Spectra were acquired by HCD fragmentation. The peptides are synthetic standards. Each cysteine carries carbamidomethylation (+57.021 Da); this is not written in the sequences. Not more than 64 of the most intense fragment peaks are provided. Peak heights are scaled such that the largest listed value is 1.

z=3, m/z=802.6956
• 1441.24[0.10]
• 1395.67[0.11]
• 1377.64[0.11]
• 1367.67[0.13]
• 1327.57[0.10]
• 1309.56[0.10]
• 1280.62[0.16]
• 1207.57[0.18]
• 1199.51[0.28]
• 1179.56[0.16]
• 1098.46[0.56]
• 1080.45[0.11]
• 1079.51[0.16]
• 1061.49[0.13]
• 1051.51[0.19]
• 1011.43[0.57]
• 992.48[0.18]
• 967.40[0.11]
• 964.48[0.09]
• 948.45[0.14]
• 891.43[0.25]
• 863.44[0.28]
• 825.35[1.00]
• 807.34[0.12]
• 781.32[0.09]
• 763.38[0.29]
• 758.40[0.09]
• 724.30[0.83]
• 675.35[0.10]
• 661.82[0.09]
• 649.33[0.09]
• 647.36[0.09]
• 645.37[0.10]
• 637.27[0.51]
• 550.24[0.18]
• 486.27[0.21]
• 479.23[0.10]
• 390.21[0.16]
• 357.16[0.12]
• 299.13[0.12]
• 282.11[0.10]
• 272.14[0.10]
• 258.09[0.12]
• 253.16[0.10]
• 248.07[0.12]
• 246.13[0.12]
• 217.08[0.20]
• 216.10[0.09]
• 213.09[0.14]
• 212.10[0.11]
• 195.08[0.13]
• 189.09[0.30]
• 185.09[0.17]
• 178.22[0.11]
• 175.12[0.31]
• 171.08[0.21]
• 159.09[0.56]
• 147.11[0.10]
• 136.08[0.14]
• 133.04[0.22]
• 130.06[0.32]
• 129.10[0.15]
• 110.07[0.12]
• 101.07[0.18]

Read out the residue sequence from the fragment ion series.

The precursor at m/z 802.6956 with charge 3+ has a neutral mass of 2405.065 Da.

Starting from water plus a proton (19.018), the y series reads from the C-terminus:
y1 175.12: +156.10 = R
y3 390.21: +215.09 = a gap consistent with N + T, or Q + S
y4 550.24: +160.03 = C(+57.02)
y5 637.27: +87.03 = S
y6 724.30: +87.03 = S
y7 825.35: +101.05 = T
y8 1011.43: +186.08 = W
y9 1098.46: +87.03 = S
y10 1199.51: +101.05 = T
y11 1327.57: +128.06 = Q
The last y ion falls 1078.50 short of MH+, which corresponds to residues left unassigned

b ions: N-terminus first, starting mass one proton (1.007):
b2 217.08: +216.07 = a gap consistent with D + T, or E + S
b4 486.27: +269.19 = a gap consistent with L/I + R
b5 649.33: +163.06 = Y
b6 763.38: +114.05 = N
b7 891.43: +128.05 = Q
b8 992.48: +101.05 = T
b9 1079.51: +87.03 = S
b10 1207.57: +128.06 = Q

Reading, N- to C-terminus: {216.07}{269.19}YNQTSQTSWTSSC{215.09}R (unresolved stretches are given as masses).

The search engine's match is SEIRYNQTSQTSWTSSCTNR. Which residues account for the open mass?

- SE: calculated 216.075, observed 216.07
- IR: calculated 269.185, observed 269.19
- TN: calculated 215.091, observed 215.09
Peptide mass: 2405.067 Da (calculated).

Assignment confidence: 99%
Interpreted peaks: imm Q = 101.07 | imm C(cam) = 133.04 | imm Y = 136.08 | imm W = 159.09 | y1 = 175.12 | a2 = 189.09 | int(SQ) = 216.10 | b2 = 217.08 | int(SC) = 248.07 | y2-NH3 = 272.14 | y3 = 390.21 | b4 = 486.27 | y4 = 550.24 | y5 = 637.27 | b5 = 649.33 | y6 = 724.30 | b6 = 763.38 | y7-H2O = 807.34 | y7 = 825.35 | a7 = 863.44 | b7 = 891.43 | a8 = 964.48 | b8 = 992.48 | y8 = 1011.43 | b9-H2O = 1061.49 | b9 = 1079.51 | y9-H2O = 1080.45 | y9 = 1098.46 | y10 = 1199.51 | b10 = 1207.57 | y11-H2O = 1309.56 | y11 = 1327.57 | b12-H2O = 1377.64 | b12 = 1395.67